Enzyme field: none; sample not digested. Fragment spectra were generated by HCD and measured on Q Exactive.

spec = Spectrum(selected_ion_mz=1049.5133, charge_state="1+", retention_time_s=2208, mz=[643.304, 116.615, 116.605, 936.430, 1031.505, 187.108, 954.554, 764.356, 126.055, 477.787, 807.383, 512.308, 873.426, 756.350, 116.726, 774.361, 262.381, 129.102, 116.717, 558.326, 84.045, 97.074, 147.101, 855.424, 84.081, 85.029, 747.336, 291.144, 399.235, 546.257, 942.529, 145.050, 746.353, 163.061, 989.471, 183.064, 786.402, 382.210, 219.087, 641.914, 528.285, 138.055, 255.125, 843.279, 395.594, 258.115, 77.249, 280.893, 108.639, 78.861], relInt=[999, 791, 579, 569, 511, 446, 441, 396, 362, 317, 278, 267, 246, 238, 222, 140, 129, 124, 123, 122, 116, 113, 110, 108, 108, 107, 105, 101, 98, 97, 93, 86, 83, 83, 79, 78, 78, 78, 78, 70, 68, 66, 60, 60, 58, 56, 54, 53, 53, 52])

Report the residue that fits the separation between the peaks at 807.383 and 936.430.
Subtraction gives 129.047, which matches the residue mass of glutamate (E) (129.043).

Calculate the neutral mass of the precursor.
1048.506 Da, where the mass equals 1 times (m/z − 1.00728).

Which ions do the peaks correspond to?
84.045 immonium E-H2O, 399.235 b3, 643.304 b5, 807.383 y7, 936.430 y8, 1031.505 precursor-H2O

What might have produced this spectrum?
LEREDTSSL - 0.98

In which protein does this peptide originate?
Bromo adjacent homology domain-containing 1 protein (BAHD1, Q8TBE0), residues 132 to 140.

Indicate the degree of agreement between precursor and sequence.
The error is +2.2 ppm, given a calculated m/z of 1049.5109.